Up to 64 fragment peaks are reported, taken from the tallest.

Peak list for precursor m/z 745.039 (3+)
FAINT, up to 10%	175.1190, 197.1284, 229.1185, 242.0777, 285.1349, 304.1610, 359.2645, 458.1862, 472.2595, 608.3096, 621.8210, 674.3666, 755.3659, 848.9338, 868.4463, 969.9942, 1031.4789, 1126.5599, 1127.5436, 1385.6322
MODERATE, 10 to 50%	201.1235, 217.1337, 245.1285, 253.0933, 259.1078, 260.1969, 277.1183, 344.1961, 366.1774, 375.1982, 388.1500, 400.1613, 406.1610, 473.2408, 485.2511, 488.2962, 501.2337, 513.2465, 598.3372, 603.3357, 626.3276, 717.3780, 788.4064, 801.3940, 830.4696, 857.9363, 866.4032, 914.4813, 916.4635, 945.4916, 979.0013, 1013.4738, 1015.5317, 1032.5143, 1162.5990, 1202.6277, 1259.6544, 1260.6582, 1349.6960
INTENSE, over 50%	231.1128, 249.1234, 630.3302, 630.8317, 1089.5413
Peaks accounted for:
  249.1234 a2
  253.0933 internal-DH
  259.1078 b2-H2O
  260.1969 y2
  277.1183 b2
  285.1349 internal-HF
  359.2645 y3
  366.1774 internal-IDH
  388.1500 b3-H2O
  400.1613 internal-DHF
  406.1610 b3
  458.1862 internal-DLND
  501.2337 b4-H2O
  513.2465 internal-IDHF
  603.3357 y5
  717.3780 y6
  801.3940 y14²⁺
  830.4696 y7
  848.9338 y15-H2O²⁺
  857.9363 y15²⁺
  866.4032 b7-H2O
  914.4813 y16²⁺
  945.4916 y8
  969.9942 y17-H2O²⁺
  979.0013 y17²⁺
  1013.4738 b8-H2O
  1031.4789 b8
  1032.5143 y9
  1089.5413 y10
  1126.5599 b9-H2O
  1202.6277 y11
  1349.6960 y12
  1385.6322 b12-H2O
Potential peptides: {"EFEIIDHFIGSDLNDEVLK": "very strong"}
Mods: none | Calculated monoisotopic mass: 2232.0950 Da | Share of listed intensity explained: 46% | Bond coverage: 14 of 18 | Protein match: Small ribosomal subunit protein uS5 (PSYICH_LOCUS2080, A0A9P0G709) | Location: 80-98 | Neutral mass: 2232.095 Da
Probably co-isolated: DIPFVQNWIAER [z=2] - y1 175.1190, b2 229.1185, y2 304.1610, y3 375.1982, b4 473.2408, y5 674.3666, y6 788.4064, y7 916.4635, y8 1015.5317, y9 1162.5990, y10 1259.6544

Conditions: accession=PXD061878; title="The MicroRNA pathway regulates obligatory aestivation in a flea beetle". Sample: Psylliodes chrysocephalus. Experimental condition: material: whole body, adult females (pool of 4). Protein cleavage by trypsin. Instrument: Q Exactive (fragmentation by HCD).